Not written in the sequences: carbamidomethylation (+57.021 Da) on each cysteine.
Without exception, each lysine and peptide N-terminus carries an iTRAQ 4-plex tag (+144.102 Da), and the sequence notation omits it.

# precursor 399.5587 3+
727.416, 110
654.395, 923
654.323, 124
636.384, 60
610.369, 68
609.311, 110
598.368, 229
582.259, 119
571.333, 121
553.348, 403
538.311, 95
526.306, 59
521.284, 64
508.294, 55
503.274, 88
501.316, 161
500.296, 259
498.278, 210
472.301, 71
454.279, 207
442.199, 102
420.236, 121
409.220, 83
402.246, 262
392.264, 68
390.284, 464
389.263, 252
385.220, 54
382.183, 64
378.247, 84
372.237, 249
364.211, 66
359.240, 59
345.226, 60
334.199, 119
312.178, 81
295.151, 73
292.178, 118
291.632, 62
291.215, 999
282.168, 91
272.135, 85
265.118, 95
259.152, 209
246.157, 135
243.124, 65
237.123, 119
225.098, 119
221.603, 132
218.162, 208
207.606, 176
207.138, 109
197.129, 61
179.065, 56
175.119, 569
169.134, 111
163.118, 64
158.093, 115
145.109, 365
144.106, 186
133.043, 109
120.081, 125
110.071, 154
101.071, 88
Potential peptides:
#1 NLQAQVSHR (99%)
Mods: only the fixed ones
Monoisotopic mass: 1195.6544 Da
Precursor mass error: -0.1 ppm
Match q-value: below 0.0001
Neutral mass: 1195.654 Da
Residues whose order the peaks leave open: V6-S7
Peak labels:
101.07: immonium Q
110.07: immonium H
145.11: tag ion
158.09: y1-NH3
175.12: y1
259.15: b1
295.15: y2-NH3
312.18: y2
372.24: b2
382.18: y3-NH3
472.30: a3
498.28: y4
500.30: b3
571.33: b4
609.31: y5-NH3

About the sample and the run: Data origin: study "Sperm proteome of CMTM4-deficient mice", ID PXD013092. The sample was prepared from Mus musculus. Experimental condition: material: sperm; itraq mix: Cmtm4 knockout and wild type. Proteolysis: trypsin. The mass spectrometer used for acquisition was Q Exactive.